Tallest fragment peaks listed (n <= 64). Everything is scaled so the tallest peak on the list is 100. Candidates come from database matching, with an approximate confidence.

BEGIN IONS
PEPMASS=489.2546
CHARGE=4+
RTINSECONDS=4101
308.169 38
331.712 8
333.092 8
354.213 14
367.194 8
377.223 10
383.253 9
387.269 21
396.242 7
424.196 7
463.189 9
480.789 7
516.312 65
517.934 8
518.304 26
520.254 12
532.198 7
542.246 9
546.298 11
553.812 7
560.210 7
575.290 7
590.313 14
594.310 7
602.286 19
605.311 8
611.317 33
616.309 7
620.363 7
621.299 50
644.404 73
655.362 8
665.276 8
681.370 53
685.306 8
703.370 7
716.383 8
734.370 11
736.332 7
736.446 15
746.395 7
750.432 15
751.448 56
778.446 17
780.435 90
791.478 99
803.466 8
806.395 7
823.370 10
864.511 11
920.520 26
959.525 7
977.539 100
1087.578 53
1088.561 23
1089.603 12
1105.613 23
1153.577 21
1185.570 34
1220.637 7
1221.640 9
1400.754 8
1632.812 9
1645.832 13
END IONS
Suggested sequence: LGHPDTLN[Deamidated]QGEFKELVR (prob. 0.75) / LGHPDTLNQGEFKELVR isolated at M+1 (prob. 0.15) / LGHPDTLNQ[Deamidated]GEFKELVR (prob. 0.05)
Source protein: Protein S100-A9 (S100A9, P06702)
Position in protein: 26-42
Identified fragments, taking the likeliest candidate:
  387.269 y3
  516.312 y4
  644.404 y5
  791.478 y6
  396.242 y6++
  920.520 y7
  977.539 y8
  1105.613 y9
  1220.637 y10
  308.169 b3
  520.254 b5
  621.299 b6
  734.370 b7
  959.525 y8-H2O
  1087.578 y9-H2O
  1088.561 y9-NH3
  716.383 b7-H2O
  542.246 PDTLN[Deamidated] internal
  1221.640 y10 M+1

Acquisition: Taxon: Homo sapiens. Sample details: material: esophageal biopsy. Enzyme: trypsin. Measured on timsTOF Pro 2.